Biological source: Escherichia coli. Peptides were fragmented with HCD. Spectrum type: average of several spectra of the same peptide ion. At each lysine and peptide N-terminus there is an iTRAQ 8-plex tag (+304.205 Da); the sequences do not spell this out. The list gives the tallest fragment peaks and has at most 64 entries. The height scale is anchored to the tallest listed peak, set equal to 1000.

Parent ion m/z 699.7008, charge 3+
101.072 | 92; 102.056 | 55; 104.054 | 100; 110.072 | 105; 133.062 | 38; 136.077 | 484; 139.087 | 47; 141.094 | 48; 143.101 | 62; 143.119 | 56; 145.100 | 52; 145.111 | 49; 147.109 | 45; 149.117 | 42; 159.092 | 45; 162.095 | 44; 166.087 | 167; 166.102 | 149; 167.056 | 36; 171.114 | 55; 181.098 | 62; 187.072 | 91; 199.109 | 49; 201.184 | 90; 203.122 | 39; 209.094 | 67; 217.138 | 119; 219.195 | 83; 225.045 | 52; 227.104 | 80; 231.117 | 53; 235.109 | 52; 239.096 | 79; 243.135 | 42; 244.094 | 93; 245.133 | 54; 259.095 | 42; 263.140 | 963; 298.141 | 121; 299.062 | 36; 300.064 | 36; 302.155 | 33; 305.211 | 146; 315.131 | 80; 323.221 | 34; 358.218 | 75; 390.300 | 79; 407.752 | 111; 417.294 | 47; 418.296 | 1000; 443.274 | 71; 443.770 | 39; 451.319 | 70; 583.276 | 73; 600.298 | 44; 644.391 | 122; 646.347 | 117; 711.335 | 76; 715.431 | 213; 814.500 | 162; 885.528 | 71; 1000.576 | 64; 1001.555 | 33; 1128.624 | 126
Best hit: IPEAVADQYAVMIEPF (very strong)
Molecular formula: C90[13C]7H149N20[15N]O28S
Source protein: Starvation-sensing protein RspB (rspB, P38105)
Protein positions: 131-146
Taxon: Escherichia coli
Peak assignments:
mz,ion
418.30,b1
263.14,y2
136.08,imm Y
715.43,b4
166.09,y1
814.50,b5
305.21,intact tag
1128.62,b8
644.39,b3
298.14,internal-PEA
104.05,imm M
244.09,internal-DQ
101.07,imm Q
187.07,internal-AD
315.13,internal-ADQ
227.10,internal-PE
390.30,a1
583.28,internal-PEAVAD
885.53,b6
209.09,internal-PE-H2O
1000.58,b7
143.12,internal-AV-CO
102.06,imm E
171.11,internal-AV
245.13,y2-H2O
231.12,internal-VM
235.11,internal-YA
199.11,internal-PE-CO
243.14,internal-IE
203.12,internal-VM-CO
302.16,internal-AVM